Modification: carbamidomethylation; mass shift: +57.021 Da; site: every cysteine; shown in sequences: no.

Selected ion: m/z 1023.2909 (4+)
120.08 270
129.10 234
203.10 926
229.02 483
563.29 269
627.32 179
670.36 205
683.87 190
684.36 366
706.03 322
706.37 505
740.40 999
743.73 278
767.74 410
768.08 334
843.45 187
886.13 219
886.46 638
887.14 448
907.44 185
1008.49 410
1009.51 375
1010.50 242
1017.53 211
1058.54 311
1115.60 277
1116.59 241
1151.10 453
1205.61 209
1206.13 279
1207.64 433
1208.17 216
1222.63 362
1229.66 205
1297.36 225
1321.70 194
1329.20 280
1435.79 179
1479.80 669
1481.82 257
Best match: KSGNTFRPEVHLLPPPSEELALNELVTLTCLARGFSP 0.90
Mods: only the fixed ones
Molecular formula: C183H293N49O55S
Calculated mass: 4089.1357 Da
Mass error: -0.3 ppm
Intensity explained: 54%
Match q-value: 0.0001
Residues the ladder does not order: K1-V10, P14-E19, A21-E24, T27-L28, C30-A32, R33-F35, S36-P37
Labelled peaks:
120.08 270 Imm-F
129.10 234 ?
203.10 926 y2
229.02 483 ?
563.29 269 y5
627.32 179 b11++
670.36 205 ?
683.87 190 b12++
684.36 366 ?
706.03 322 b19+++
706.37 505 b19+++ M+1
740.40 999 b13++
743.73 278 b20+++
767.74 410 ?
768.08 334 ?
843.45 187 ?
886.13 219 b24+++
886.46 638 b24+++ M+1
887.14 448 ?
907.44 185 y8
1008.49 410 y9
1009.51 375 ?
1010.50 242 ?
1017.53 211 ?
1058.54 311 b19++
1115.60 277 ?
1116.59 241 b10
1151.10 453 ?
1205.61 209 y11-NH3
1206.13 279 ?
1207.64 433 ?
1208.17 216 ?
1222.63 362 y11
1229.66 205 ?
1297.36 225 ?
1321.70 194 y12
1329.20 280 ?
1435.79 179 ?
1479.80 669 b13
1481.82 257 ?

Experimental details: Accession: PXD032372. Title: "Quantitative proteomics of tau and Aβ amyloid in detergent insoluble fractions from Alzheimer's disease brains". Sample organism: Homo sapiens. Sample details: material: frontal cortex; clinical group: Alzheimer's disease. enzyme=Lys-N. Setup: Orbitrap Eclipse, HCD.